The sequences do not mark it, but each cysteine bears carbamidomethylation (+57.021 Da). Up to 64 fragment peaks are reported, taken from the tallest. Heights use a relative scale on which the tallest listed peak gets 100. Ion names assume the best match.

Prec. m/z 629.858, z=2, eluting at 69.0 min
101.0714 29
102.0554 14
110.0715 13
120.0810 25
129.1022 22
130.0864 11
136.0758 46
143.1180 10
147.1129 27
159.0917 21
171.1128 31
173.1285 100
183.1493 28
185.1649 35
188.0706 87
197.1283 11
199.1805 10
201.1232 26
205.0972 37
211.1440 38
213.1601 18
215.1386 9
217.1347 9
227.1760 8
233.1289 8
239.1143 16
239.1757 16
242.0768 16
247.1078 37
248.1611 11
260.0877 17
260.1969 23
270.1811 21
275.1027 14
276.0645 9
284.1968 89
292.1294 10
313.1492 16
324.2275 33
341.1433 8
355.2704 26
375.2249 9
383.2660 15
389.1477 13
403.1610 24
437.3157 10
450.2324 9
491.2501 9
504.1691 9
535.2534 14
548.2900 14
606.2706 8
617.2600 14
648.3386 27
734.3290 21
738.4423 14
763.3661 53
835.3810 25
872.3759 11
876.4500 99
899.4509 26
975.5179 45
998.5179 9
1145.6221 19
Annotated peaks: 876.45 = y7+ | 284.20 = b3+ | 763.37 = y6+ | 975.52 = y8+ | 171.11 = b2+ | 147.11 = y1+ | 648.34 = y5+ | 355.27 = a4+ | 260.20 = y2+ | 129.10 = y1-H2O+ | 270.18 = internal-GLV | 1145.62 = y10+ | 383.27 = b4+ | 535.25 = y4+ | 389.15 = internal-DLC | 130.09 = y1-NH3+ | 143.12 = a2+ | 375.22 = y3+
Putative peptide: LGLVLDLCDIK
Assignment confidence: 99%
Elemental formula: C56H99N13O17S
Theoretical neutral mass: 1257.7003 Da
Explained intensity: 36%
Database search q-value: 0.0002
Protein match: Protein arginine N-methyltransferase (PSYICH_LOCUS1450, A0A9P0CIK1)
Position in protein: 190-200

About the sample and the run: Organism: Psylliodes chrysocephalus. Sample details: material: whole body, adult females (pool of 4). Digest: trypsin. These are HCD spectra acquired on Q Exactive.